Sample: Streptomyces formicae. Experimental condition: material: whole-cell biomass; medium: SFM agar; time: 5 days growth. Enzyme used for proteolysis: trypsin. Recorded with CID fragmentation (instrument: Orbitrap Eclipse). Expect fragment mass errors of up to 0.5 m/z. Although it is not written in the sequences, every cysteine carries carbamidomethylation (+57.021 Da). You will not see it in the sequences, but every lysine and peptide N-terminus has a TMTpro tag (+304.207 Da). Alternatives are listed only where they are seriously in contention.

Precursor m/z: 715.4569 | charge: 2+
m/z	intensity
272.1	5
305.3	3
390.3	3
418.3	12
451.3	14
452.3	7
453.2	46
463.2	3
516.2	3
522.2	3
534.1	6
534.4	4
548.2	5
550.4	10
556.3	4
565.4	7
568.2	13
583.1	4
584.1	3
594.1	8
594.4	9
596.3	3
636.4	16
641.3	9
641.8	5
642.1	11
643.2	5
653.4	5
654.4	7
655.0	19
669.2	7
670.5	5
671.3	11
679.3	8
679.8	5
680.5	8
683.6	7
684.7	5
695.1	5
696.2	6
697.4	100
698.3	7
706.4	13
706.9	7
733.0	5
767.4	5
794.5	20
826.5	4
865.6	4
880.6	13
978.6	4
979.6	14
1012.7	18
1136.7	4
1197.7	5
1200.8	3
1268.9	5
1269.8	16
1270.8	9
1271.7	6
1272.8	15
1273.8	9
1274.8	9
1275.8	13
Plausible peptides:
- FLAPFVK (0.99)
PTMs: only the fixed ones | Molecular formula: C59[13C]14H114N10[15N]4O14 | Monoisotopic mass: 1428.8990 Da | Precursor mass error: +0.2 ppm | Bonds covered: 6 of 6 | From protein: Aldo-keto reductase (KY5_2459c, A0A291Q7M1) | Protein positions: 84-90 | Protein's organism: Streptomyces formicae | Order taken from the database: none
Explained peaks: 451.3 y1, 452.3 b1, 550.4 y2, 565.4 b2, 636.4 b3, 697.4 y3, 698.3 y3 isotope, 706.4 precursor-H2O^2, 794.5 y4, 865.6 y5, 880.6 b5, 978.6 y6, 979.6 b6